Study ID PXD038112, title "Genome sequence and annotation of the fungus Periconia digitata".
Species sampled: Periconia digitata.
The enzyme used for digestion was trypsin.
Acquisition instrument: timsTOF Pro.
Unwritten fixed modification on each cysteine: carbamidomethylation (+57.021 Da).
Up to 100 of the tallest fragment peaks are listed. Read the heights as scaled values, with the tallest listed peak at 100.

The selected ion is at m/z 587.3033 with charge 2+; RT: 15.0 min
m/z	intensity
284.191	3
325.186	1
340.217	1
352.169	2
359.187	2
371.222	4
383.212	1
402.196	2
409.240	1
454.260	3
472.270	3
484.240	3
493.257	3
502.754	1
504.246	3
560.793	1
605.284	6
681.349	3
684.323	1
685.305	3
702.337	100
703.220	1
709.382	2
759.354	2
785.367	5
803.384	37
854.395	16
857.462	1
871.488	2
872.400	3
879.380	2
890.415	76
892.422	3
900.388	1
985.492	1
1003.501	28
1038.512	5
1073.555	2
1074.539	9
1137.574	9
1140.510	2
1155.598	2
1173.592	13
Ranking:
1. VALSTPTEAER [99%]
Modified residues: none
Calculated mass: 1172.6037 Da
Source protein: RRM domain-containing protein (PDIGIT_LOCUS10049, A0A9W4UMH0)
Protein positions: 92-102
Measured neutral mass: 1172.592 Da
Termini: one end was not made by the enzyme
Fragment annotation: 284.191 [b3+], 371.222 [b4+], 402.196 [y7++], 454.260 [b5-H2O+], 472.270 [b5+], 605.284 [y5+], 684.323 [y6-H2O+], 685.305 [y6-NH3+], 702.337 [y6+], 785.367 [y7-H2O+], 803.384 [y7+], 872.400 [y8-H2O+], 890.415 [y8+], 985.492 [y9-H2O+], 1003.501 [y9+], 1074.539 [y10+]